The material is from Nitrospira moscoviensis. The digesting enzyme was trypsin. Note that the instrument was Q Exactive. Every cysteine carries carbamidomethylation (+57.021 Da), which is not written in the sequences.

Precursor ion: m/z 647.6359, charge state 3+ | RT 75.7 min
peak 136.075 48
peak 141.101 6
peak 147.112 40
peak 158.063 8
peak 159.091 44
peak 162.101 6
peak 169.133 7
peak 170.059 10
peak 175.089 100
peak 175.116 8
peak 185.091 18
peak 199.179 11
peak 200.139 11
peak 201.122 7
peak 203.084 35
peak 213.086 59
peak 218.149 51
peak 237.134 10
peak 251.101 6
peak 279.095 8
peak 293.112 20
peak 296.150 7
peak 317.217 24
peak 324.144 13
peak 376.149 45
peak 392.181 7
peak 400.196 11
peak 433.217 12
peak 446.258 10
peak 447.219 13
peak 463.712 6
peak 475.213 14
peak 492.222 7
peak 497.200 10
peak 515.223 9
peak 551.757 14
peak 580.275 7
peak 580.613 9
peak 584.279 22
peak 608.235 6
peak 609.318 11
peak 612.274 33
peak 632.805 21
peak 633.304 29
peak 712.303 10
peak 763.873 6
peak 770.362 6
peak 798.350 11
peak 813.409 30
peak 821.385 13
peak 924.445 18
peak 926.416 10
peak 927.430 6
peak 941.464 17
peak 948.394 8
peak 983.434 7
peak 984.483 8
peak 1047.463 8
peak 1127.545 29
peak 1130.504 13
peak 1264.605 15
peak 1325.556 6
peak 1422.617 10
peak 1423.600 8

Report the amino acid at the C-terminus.
Lysine, written K.

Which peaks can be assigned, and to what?
136.075 imm(Y), 147.112 y1, 159.091 imm(W), 175.089 a2, 185.091 internal PD-CO, 200.139 y2-H2O, 201.122 y2-NH3, 203.084 b2, 213.086 internal PD, 218.149 y2, 237.134 internal VH, 251.101 internal DY-CO, 279.095 internal DY, 293.112 internal YE, 296.150 internal HW-CO, 317.217 y3, 324.144 internal HW, 376.149 internal PDY, 392.181 internal YEV, 400.196 internal YVH, 446.258 y4, 475.213 internal PDYV, 497.200 internal GFYE, 515.223 internal DYVH, 580.275 y14^3, 580.613 y14^3 M+1, 609.318 y5, 612.274 internal PDYVH, 632.805 y10^2, 633.304 y10^2 M+1, 763.873 y12^2, 798.350 internal PDYVHW, 813.409 y7, 821.385 y13^2, 924.445 y8-NH3, 941.464 y8, 1127.545 y9, 1264.605 y10

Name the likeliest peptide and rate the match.
1. MAPDYVHWQGFYEVAK: 99%